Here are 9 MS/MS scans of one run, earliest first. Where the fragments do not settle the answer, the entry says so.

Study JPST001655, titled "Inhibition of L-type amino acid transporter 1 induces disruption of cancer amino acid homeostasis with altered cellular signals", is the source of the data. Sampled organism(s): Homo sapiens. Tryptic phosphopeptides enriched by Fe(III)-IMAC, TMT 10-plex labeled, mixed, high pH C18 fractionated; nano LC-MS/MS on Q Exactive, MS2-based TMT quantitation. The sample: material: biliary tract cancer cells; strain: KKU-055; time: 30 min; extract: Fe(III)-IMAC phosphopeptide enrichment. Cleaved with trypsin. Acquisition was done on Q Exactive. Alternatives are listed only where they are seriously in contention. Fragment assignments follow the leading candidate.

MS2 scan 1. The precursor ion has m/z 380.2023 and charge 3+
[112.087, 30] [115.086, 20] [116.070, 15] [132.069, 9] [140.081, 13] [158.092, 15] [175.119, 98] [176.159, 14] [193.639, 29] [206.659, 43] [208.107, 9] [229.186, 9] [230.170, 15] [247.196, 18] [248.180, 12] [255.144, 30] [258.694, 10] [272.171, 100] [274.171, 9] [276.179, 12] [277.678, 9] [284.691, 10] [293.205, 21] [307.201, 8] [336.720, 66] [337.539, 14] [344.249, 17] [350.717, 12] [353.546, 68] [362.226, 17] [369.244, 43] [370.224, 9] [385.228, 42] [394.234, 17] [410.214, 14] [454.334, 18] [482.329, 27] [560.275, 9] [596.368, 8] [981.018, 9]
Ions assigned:
272.171: y2
175.119: y1
385.228: b5-H3PO4++
112.087: Imm-R-NH3
255.144: y2-NH3
193.639: b1++
482.329: b2-NH3
230.170: cleaved tag
158.092: y1-NH3
350.717: b4++
596.368: b3-NH3
307.201: b3++
Top hit: [+229.1629]-RLNSS[+79.9663]PR
Reliability: very strong
Alternatives: n/a
Modifications: a TMT 6/10/11-plex tag on the N-terminus and phosphorylation on S5; Error: -0.7 ppm; Bonds covered: 5 of 6; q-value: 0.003; Protein: Ribosomal protein S6 kinase beta-2 (RPS6KB2, Q9UBS0); Location: 413-419

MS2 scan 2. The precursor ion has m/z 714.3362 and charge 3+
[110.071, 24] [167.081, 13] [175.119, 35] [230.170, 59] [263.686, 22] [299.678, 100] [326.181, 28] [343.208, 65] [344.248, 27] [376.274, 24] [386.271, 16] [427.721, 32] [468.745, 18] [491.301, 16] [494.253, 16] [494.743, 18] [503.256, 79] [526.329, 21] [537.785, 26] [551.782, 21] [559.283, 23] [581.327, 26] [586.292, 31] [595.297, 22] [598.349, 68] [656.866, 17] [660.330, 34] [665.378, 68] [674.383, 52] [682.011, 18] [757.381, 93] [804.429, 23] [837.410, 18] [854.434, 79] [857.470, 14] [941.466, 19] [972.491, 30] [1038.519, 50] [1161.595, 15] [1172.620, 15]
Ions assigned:
299.678: b3++
757.381: y7
503.256: b8-H3PO4++
854.434: y8
598.349: b3
343.208: y3
230.170: cleaved tag
1038.519: y10
175.119: y1
660.330: y6
427.721: y8++
326.181: y3-NH3
581.327: b3-NH3
110.071: Imm-H
804.429: b5-H2O
559.283: y5
595.297: b10-H3PO4++
551.782: b9-H3PO4++
941.466: y9
837.410: y8-NH3
468.745: b7++
386.271: b1
Top hit: [+229.1629]-RPDHSGGS[+79.9663]PSPPTSEPAR
Reliability: very strong
Alternatives: n/a
Modifications: a TMT 6/10/11-plex tag on the N-terminus and phosphorylation on S8; Error: -1.6 ppm; Bonds covered: 11 of 17; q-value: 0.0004; Protein: Smad nuclear-interacting protein 1 (SNIP1, Q8TAD8); Location: 45-62

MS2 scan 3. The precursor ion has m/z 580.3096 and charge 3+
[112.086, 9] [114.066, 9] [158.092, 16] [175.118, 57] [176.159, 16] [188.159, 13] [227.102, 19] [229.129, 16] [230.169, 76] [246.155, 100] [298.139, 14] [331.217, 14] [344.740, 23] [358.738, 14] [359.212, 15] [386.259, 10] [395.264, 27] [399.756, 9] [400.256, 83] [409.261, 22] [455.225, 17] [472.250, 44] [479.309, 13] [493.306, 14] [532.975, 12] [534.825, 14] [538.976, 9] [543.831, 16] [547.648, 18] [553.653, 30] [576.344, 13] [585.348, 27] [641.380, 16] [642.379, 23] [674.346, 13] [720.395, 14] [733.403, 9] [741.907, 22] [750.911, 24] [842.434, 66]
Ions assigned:
246.155: y2
400.256: b3-H3PO4++
230.169: cleaved tag
842.434: y8
175.118: y1
472.250: y4
585.348: b7-H3PO4++
227.102: PE internal
547.648: parent-H3PO4+++
455.225: y4-NH3
229.129: y2-NH3
158.092: y1-NH3
359.212: b1
358.738: b2++
298.139: PEA internal
331.217: a1
534.825: b6-H3PO4++
674.346: y6
112.086: Imm-R-NH3
Top hit: [+229.1629]-EK[+229.1629]T[+79.9663]PATTPEAR
Reliability: very strong
Alternatives: n/a
Modifications: a TMT 6/10/11-plex tag on the N-terminus, a TMT 6/10/11-plex tag on K2 and phosphorylation on T3; Error: +0.1 ppm; Bonds covered: 7 of 10; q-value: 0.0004; Protein: THO complex subunit 2 (THOC2, Q8NI27); Location: 1283-1293

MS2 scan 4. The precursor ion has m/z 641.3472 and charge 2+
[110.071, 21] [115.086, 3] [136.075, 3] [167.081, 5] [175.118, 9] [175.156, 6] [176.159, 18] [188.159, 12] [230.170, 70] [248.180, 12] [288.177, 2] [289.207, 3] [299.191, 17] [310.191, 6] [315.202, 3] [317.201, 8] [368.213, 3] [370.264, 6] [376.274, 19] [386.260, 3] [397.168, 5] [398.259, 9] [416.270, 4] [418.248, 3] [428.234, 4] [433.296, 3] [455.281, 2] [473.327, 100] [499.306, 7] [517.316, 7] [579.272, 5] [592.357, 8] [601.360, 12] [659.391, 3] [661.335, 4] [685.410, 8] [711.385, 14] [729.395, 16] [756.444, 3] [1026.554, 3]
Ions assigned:
473.327: y2
230.170: cleaved tag
376.274: y1
711.385: b5-H3PO4
398.259: b2-H2O
685.410: y4
317.201: b1
592.357: parent-H3PO4++
499.306: b3-H3PO4
579.272: b3-H2O
416.270: b2
289.207: a1
Top hit: [+229.1629]-SVT[+79.9663]PDPK[+229.1629]
Reliability: weak
Alternatives: [+229.1629]-S[+79.9663]VTPDPK[+229.1629] (weak)
Too few site-determining ions to place the modification firmly.
Protein: Death effector domain-containing protein (DEDD, O75618); Location: 182-188

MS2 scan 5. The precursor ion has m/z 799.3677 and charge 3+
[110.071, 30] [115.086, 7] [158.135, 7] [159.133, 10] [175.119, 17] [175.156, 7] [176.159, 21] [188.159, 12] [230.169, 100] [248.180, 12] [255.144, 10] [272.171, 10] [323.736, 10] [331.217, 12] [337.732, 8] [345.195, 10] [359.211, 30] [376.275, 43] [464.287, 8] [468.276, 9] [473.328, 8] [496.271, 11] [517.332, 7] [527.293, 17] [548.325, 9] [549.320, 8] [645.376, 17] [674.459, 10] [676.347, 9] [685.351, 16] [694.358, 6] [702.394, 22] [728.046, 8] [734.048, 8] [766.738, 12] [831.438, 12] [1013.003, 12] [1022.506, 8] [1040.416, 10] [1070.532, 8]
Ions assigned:
230.169: cleaved tag
376.275: y1
702.394: y5
645.376: y4
831.438: y6
674.459: b2
548.325: y3
337.732: b2++
464.287: b5-H3PO4++
Top hit: [+229.1629]-SK[+229.1629]PSS[+79.9663]S[+79.9663]EEDEGPGDK[+229.1629]
Reliability: weak
Alternatives: [+229.1629]-SK[+229.1629]PS[+79.9663]SS[+79.9663]EEDEGPGDK[+229.1629] (weak); [+229.1629]-SK[+229.1629]PS[+79.9663]S[+79.9663]SEEDEGPGDK[+229.1629] (very weak)
Too few site-determining ions to place the modification firmly.
Protein: DNA repair protein complementing XP-C cells (XPC, Q01831); Location: 394-408

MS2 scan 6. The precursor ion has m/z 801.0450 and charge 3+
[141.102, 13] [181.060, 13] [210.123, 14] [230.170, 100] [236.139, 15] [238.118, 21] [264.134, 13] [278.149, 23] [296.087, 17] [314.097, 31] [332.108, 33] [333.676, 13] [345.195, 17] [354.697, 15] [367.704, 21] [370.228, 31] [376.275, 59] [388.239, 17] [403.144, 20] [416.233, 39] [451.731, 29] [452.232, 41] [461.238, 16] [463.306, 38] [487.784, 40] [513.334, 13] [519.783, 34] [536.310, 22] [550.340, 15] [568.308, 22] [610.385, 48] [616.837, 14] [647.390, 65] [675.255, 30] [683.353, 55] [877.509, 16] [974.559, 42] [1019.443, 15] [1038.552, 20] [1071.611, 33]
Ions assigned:
230.170: cleaved tag
376.275: y1
610.385: y3
974.559: y7-CH4SO
487.784: y7-CH4SO++
519.783: y7++
1071.611: y8-CH4SO
332.108: b3
314.097: b3-H2O
675.255: b7
536.310: y8-CH4SO++
568.308: y8++
1038.552: y7
403.144: b4
877.509: y6-CH4SO
616.837: y9++
513.334: y2
Top hit: [+42.0106]-SSDASQGVITT[+79.9663]PPPPSM[+15.9949]PHK[+229.1629]
Reliability: moderate
Alternatives: [+42.0106]-SSDASQGVIT[+79.9663]TPPPPSM[+15.9949]PHK[+229.1629] (very weak)
Too few site-determining ions to place the modification firmly.
Protein: Gamma-adducin (ADD3, Q9UEY8); Location: 2-21

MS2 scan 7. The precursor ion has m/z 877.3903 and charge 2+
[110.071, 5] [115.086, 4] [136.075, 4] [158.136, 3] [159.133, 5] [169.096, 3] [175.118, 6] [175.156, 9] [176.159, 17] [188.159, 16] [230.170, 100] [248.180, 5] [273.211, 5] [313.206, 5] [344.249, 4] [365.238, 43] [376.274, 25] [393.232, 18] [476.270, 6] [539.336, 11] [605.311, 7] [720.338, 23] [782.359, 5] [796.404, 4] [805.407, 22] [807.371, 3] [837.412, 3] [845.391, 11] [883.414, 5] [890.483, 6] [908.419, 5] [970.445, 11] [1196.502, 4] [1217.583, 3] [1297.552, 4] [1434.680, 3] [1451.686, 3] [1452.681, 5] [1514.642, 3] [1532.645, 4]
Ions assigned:
230.170: cleaved tag
365.238: a1
376.274: y1
720.338: b4-CH4SO
393.232: b1
539.336: y2
845.391: parent-CH4SO++
970.445: y5
605.311: b3-CH4SO
476.270: b2-CH4SO
782.359: y3
883.414: y4
908.419: b6-CH4SO
1196.502: y7-H2O
136.075: Imm-Y
1297.552: y8-CH4SO
807.371: b5-CH4SO
Top hit: [+229.1629]-YM[+15.9949]EDSTY[+79.9663]YK[+229.1629]
Reliability: very strong
Alternatives: n/a
Modifications: a TMT 6/10/11-plex tag on the N-terminus, oxidation on M2, phosphorylation on Y7 and a TMT 6/10/11-plex tag on K9; Error: -3.6 ppm; Bonds covered: 6 of 8; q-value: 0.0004; Protein: Focal adhesion kinase 1 (PTK2, Q05397); Location: 570-578

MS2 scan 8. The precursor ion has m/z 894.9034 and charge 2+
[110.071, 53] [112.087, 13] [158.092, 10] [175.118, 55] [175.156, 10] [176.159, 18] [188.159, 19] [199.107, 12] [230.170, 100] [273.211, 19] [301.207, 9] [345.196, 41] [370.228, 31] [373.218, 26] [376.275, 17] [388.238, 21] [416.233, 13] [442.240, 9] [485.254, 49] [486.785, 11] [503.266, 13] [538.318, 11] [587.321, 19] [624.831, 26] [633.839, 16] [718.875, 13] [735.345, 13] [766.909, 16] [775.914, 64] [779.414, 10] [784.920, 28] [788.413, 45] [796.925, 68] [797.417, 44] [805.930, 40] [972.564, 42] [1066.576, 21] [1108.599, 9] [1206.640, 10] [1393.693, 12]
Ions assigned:
230.170: cleaved tag
175.118: y1
485.254: b3-H3PO4
345.196: b1
373.218: y3
388.238: a2
112.087: Imm-R-NH3
416.233: b2
158.092: y1-NH3
1108.599: y9-H3PO4
442.240: y4-H3PO4
Top hit: [+229.1629]-DAS[+79.9663]PINRWS[+79.9663]PTR
Reliability: strong
Alternatives: [+229.1629]-DAS[+79.9663]PINRWSPT[+79.9663]R (very weak)
Too few site-determining ions to place the modification firmly.
Modifications: a TMT 6/10/11-plex tag on the N-terminus, phosphorylation on S3 and phosphorylation on S9; Error: -2.1 ppm; Bonds covered: 4 of 11; Protein: Serine/threonine-protein kinase PRP4 homolog (PRP4K, Q13523); Location: 429-440

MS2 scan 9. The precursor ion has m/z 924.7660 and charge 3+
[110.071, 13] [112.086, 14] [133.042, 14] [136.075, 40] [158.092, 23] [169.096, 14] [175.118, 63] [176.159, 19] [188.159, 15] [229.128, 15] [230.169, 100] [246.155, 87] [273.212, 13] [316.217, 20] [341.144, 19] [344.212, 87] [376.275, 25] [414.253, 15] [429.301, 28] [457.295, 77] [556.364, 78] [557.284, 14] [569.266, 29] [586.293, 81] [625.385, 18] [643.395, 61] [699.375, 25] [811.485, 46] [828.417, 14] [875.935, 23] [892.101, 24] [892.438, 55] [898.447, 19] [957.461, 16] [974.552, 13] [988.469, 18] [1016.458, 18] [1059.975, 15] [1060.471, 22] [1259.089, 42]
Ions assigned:
230.169: cleaved tag
344.212: b1
246.155: y2
586.293: y6
556.364: b3
457.295: b2
175.118: y1
643.395: b4
892.438: parent-H3PO4+++ iso1
811.485: b6
136.075: Imm-Y
569.266: y6-NH3
429.301: a2
699.375: y7
892.101: parent-H3PO4+++
158.092: y1-NH3
1060.471: y19-H3PO4++ iso1
316.217: a1
341.144: PGGE internal
988.469: b15-H3PO4++
1016.458: y18-H3PO4++
625.385: b4-H2O
957.461: y9
1059.975: y19-H3PO4++
229.128: y2-NH3
112.086: Imm-R-NH3
828.417: y8
169.096: PA internal
557.284: y10++
133.042: Imm-C(cam)
974.552: b7
Top hit: [+229.1629]-NLVSPAYC[+57.0215]TQES[+79.9663]REEIPGGEAR
Reliability: moderate
Alternatives: [+229.1629]-NLVSPAYC[+57.0215]T[+79.9663]QESREEIPGGEAR (very weak)
Too few site-determining ions to place the modification firmly.
Protein: Gamma-taxilin (TXLNG, Q9NUQ3); Location: 94-115